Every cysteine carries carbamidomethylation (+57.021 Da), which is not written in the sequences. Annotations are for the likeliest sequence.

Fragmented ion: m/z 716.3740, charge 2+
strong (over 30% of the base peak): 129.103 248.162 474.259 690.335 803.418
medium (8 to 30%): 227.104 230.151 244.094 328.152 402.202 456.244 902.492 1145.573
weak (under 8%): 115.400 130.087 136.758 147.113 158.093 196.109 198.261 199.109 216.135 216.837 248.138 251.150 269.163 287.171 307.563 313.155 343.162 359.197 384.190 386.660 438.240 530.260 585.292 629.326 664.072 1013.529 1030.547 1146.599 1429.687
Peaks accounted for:
y1	147.113
y2	248.162
y4	474.259
y6	690.335
y7	803.418
y8	902.492
y9	1030.547
y10	1145.573
b3	287.171
b4	402.202
b5	530.260
b6	629.326
y1-H2O	129.103
y1-NH3	130.087
y2-H2O	230.151
y3-H2O	359.197
y4-H2O	456.244
y5-H2O	585.292
y9-NH3	1013.529
b3-H2O	269.163
b4-H2O	384.190
int. EP-CO	199.109
int. SK	216.135
int. EP	227.104
int. DQ	244.094
int. PET	328.152
int. DQV	343.162
Rank 1: ASKDQVLSEPETK, 99%
PTMs: none | Formula: C60H102N16O24 | Monoisotopic mass: 1430.7253 Da | Mass error: +5.7 ppm | Matched intensity: 91% | Bonds covered: 8 of 12 | Organism: Homo sapiens | Neutral mass: 1430.733 Da

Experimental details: Source organism: Homo sapiens. Digestion protease: trypsin. The experiment used HCD for fragmentation.